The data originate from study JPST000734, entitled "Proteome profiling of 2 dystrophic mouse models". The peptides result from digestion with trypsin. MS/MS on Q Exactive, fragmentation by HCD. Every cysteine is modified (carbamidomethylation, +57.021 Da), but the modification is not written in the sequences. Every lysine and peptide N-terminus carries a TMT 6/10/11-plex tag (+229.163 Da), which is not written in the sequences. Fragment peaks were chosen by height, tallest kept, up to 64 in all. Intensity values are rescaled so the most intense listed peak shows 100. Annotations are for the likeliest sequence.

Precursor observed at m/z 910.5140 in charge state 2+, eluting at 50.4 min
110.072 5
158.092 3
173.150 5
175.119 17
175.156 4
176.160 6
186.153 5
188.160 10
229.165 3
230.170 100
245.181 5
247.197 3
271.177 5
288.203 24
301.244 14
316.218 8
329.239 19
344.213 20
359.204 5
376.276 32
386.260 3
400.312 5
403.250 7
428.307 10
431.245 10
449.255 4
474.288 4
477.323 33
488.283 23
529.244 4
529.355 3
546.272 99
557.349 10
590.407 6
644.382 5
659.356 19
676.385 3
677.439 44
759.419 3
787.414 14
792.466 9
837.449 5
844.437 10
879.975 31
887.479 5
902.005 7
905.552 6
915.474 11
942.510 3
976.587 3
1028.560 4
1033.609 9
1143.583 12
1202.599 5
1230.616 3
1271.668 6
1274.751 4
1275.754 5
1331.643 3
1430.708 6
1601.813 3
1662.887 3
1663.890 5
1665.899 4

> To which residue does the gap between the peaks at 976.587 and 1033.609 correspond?
The step is 57.022; glycine (G) has residue mass 57.021 and matches it.

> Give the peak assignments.
- y1+ +K, 376.276
- y2+ +T, 477.323
- y3+ +I, 590.407
- y4+ +S, 677.439
- y5+ +D, 792.466
- y6+ +L, 905.552
- y7+ +A, 976.587
- y8+ +G, 1033.609
- y10+ +IQ, 1274.751
- b1+ +N, 344.213
- b2+ +S, 431.245
- b3+ +D, 546.272
- b4+ +I, 659.356
- b5+ +Q, 787.414
- b6+ +G, 844.437
- b7+ +A, 915.474
- b8+ +L, 1028.560
- b9+ +D, 1143.583
- b10+ +S, 1230.616
- b3-NH3+, 529.244
- a1+, 316.218
- a2+, 403.250
- a5+, 759.419
- a7+, 887.479
- parent-NH3++, 902.005
- intact tag, 230.170
- y10+ isotope, 1275.754

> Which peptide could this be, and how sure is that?
NSDIQGALDSITK
Reliability: secure

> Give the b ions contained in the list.
b1, b2, b3, b4, b5, b6, b7, b8, b9 and b10.

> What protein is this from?
Laminin subunit beta-1 (Lamb1, P02469), residues 1311 to 1323.

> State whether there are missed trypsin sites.
None were missed.